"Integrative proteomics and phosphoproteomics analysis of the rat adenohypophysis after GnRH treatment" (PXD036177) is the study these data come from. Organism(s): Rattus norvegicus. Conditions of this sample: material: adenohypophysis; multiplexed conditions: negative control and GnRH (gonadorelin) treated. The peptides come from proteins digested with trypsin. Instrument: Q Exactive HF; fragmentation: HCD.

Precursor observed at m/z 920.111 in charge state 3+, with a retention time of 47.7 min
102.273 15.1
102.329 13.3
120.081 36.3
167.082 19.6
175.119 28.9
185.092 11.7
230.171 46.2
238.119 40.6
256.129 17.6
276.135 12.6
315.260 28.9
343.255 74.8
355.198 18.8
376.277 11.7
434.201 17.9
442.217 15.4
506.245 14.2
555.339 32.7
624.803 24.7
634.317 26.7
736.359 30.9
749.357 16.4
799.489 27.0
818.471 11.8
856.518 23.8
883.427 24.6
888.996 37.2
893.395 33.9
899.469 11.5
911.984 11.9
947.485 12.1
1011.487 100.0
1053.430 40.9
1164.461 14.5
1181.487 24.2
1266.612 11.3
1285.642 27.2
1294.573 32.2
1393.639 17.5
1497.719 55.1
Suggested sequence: (+229.16)-VM(+15.99)EMFQPSAVVLQC(+57.02)GSDSLSGDR
P(correct): 0.55
Other candidates: (+229.16)-VMEM(+15.99)FQPSAVVLQC(+57.02)GSDSLSGDR, 0.45
Measured neutral mass: 2757.311 Da
Peak annotations (first sequence): 175.119 (y1+), 434.201 (y4+), 634.317 (y6+), 893.395 (y9+), 1053.430 (y10+), 1181.487 (y11+), 1294.573 (y12+), 1393.639 (y13+), 736.359 (b4+), 883.427 (b5+), 1011.487 (b6+), 1266.612 (b9+), 1164.461 (y11-NH3+), 947.485 (b6-CH4SO+), 167.082 (int(PS-H2O)), 185.092 (int(PS)), 238.119 (int(PSA-H2O)), 256.129 (int(PSA)), 276.135 (int(FQ)), 355.198 (int(PSAV)), 120.081 (immonium F), 230.171 (cleaved tag)